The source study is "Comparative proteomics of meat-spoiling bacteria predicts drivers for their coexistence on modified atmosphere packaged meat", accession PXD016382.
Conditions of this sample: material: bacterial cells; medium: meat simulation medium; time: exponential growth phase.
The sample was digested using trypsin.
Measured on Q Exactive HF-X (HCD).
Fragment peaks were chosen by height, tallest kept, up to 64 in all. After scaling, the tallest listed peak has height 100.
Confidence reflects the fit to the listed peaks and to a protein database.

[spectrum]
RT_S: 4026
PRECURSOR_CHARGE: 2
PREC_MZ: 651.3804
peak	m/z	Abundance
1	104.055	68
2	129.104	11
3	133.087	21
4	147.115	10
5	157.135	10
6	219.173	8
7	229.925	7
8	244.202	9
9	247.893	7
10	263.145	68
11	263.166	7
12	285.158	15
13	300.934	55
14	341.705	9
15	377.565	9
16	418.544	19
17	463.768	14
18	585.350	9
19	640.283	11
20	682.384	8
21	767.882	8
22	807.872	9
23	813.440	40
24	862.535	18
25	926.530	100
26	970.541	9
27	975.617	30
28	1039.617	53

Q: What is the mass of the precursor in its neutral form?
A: The calculation (m/z − 1.00728) × 2 returns 1300.746 Da.

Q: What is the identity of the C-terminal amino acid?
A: Leucine or isoleucine (L/I).

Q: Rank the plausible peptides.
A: KPM[Oxidation]VLPMLIMI (very likely, 95%)

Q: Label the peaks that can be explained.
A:
* 263.15 = y2+
* 585.35 = b5+
* 341.71 = b6++
* 813.44 = b7+
* 926.53 = b8+
* 463.77 = b8++
* 1039.62 = b9+
* 862.54 = b8-CH4SO+
* 975.62 = b9-CH4SO+
* 104.06 = Imm-M

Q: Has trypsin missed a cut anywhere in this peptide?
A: No.

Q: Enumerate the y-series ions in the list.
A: y2.

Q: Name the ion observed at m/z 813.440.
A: m/z 813.440: b7+, the first 7 residues (KPMVLPM), charge 1+.